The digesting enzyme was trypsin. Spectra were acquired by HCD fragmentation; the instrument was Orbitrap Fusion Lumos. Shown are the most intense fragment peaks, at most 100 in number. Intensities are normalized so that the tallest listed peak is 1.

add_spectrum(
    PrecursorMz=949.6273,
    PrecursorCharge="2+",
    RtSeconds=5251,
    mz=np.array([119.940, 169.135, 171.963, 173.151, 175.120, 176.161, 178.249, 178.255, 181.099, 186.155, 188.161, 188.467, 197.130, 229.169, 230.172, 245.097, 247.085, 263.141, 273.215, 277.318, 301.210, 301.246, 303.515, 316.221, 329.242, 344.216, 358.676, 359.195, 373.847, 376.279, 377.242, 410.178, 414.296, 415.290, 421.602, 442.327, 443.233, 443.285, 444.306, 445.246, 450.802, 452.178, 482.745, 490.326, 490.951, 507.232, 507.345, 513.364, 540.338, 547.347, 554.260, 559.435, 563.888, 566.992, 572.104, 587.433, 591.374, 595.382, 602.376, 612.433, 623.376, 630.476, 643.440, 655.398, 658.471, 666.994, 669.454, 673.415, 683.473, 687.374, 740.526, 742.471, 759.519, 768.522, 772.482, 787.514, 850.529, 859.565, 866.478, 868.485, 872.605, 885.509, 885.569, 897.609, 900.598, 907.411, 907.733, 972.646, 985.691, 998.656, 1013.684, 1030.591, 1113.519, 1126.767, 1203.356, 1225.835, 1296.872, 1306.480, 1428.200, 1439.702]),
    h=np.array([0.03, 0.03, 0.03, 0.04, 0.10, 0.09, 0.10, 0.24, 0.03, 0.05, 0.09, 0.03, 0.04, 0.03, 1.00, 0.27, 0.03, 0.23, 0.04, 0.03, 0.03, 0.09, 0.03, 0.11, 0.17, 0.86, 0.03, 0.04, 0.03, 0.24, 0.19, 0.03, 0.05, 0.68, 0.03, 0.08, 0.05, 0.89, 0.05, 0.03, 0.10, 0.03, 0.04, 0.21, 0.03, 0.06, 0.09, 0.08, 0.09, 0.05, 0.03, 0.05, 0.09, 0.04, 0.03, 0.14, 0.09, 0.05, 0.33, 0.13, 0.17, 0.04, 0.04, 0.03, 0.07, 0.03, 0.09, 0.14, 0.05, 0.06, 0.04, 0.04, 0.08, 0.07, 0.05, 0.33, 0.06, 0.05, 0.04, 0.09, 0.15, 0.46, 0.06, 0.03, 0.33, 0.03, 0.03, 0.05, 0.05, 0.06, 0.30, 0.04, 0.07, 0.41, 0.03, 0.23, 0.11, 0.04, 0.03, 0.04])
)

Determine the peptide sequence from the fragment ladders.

Precursor m/z 949.6273, charge 2+, neutral mass 1897.240 Da.

We read the y series from the C-terminus, starting from water plus a proton (19.018):
y1 376.279: +357.261 = K(+229.16)
y3 602.376: +226.097 = possibly E + P
y4 673.415: +71.039 = A
y5 772.482: +99.067 = V
y6 885.569: +113.087 = L/I
y7 998.656: +113.087 = L/I
Delta mass, final y ion to intact peptide (MH+): 899.59 = unidentified residues

Reading from the N-terminal end, the b series starts at a proton (1.007):
b1 587.433: +586.426 = K(+229.16) with the terminal +229.16
b2 658.471: +71.038 = A
b3 787.514: +129.043 = E
b4 900.598: +113.084 = L/I
b5 1013.684: +113.086 = L/I
b6 1126.767: +113.083 = L/I
b7 1225.835: +99.068 = V
b8 1296.872: +71.037 = A
Subtracting water and the last b ion from MH+: 583.36 = unidentified residues

Sequence with mass gaps: [+229.1629]-K[+229.1629]AELLLVA<gap 226.097>K[+229.1629]. I and L are not distinguished.

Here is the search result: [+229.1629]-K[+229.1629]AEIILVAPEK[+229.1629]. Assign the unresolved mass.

226.097 = PE (calculated 226.095)
Its calculated mass is 1897.222 Da, and the precursor gives 1897.240.

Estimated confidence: high, 99%
Assignments: 230.172 whole tag, 376.279 y1, 443.285 y6++, 507.345 b5++, 559.435 a1, 563.888 b6++, 587.433 b1, 602.376 y3, 630.476 a2, 655.398 y4-H2O, 658.471 b2, 673.415 y4, 759.519 a3, 772.482 y5, 787.514 b3, 872.605 a4, 885.569 y6, 900.598 b4, 985.691 a5, 998.656 y7, 1013.684 b5, 1126.767 b6, 1225.835 b7, 1296.872 b8